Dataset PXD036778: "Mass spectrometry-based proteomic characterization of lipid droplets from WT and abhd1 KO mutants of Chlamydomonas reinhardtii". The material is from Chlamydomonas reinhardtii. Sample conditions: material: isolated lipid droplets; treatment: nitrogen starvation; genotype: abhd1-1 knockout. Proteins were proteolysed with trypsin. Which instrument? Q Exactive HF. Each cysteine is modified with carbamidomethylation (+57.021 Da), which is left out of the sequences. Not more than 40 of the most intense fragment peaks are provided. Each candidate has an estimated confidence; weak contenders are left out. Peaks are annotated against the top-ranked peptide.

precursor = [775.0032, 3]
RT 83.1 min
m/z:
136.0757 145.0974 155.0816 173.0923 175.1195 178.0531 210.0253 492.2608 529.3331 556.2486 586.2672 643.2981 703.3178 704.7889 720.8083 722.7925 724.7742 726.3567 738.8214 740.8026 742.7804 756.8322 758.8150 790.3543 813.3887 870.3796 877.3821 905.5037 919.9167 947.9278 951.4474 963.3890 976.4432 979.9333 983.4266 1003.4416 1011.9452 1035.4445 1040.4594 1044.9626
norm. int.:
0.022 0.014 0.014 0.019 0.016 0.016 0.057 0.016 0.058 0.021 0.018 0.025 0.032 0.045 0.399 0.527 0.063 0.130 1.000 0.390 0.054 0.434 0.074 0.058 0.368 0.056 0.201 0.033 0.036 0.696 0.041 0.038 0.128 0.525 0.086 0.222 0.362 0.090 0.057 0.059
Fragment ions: 175.1195 -> y1, 556.2486 -> y4, 703.3178 -> y5, 790.3543 -> y6, 877.3821 -> y7, 1040.4594 -> y8, 983.4266 -> y15^2, 1011.9452 -> y16^2, 173.0923 -> b2, 492.2608 -> y4-CH4SO, 726.3567 -> y6-CH4SO, 813.3887 -> y7-CH4SO, 979.9333 -> y16-CH4SO^2, 155.0816 -> b2-H2O, 758.8150 -> b13-NH3^2, 145.0974 -> a2, 136.0757 -> Y immonium
Best hit: ATQGYMDRVNM[Oxidation]YSSFYM[Oxidation]AR
Reliability: 65%
Competing matches: ATQGYM[Oxidation]DRVNMYSSFYM[Oxidation]AR, 25%
The site of the modification is ambiguous.
Protein match: Betaine lipid synthase (BTA1, Q6DN05) | Protein positions: 640-658 | Organism: Chlamydomonas reinhardtii | Measured neutral mass: 2321.988 Da